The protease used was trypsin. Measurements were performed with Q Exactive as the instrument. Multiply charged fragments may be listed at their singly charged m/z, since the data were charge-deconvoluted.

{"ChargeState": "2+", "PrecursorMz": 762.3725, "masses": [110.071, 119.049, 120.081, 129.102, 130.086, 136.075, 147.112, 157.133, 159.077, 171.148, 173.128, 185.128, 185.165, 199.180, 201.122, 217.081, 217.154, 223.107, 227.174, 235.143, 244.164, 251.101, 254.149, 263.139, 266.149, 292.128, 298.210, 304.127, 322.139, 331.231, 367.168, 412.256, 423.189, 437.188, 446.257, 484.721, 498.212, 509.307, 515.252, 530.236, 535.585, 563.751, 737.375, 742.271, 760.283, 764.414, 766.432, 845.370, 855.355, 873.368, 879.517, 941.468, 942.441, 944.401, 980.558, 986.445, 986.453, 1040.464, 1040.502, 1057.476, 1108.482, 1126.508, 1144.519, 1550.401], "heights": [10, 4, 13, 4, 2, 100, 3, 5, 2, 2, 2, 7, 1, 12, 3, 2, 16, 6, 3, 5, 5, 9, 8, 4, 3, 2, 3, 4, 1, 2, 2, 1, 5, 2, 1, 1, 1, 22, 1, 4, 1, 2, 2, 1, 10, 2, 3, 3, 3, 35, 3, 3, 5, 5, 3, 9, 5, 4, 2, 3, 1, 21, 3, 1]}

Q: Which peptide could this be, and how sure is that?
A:
  ATGHYDDILASYVV	0.99

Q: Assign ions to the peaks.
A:
imm. H: 110.071
imm. Y: 136.075
int LA-28: 157.133
int TG: 159.077
int LA: 185.128
int IL-28: 199.180
y2: 217.154
int SY-28: 223.107
int IL: 227.174
int YV-28: 235.143
int SY: 251.101
int YV: 263.139
int ILA: 298.210
int ASY-18: 304.127
int ASY: 322.139
b4: 367.168
b8^2: 437.188
b9-18^2: 484.721
b5: 530.236
b11-18^2: 563.751
b7-18: 742.271
b7: 760.283
a8: 845.370
b8-18: 855.355
b8: 873.368
b9: 986.453
b10: 1057.476
b11-18: 1126.508
b11: 1144.519

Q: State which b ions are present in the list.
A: b4, b5, b7, b8, b9, b10 and b11.

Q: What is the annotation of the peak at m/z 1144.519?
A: Peak m/z 1144.519 -> b11: the first 11 residues (ATGHYDDILAS), charge 1+.

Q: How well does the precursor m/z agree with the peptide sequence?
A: Error 0.0 ppm vs. calculated m/z 762.3725.

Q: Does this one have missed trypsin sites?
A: It has none.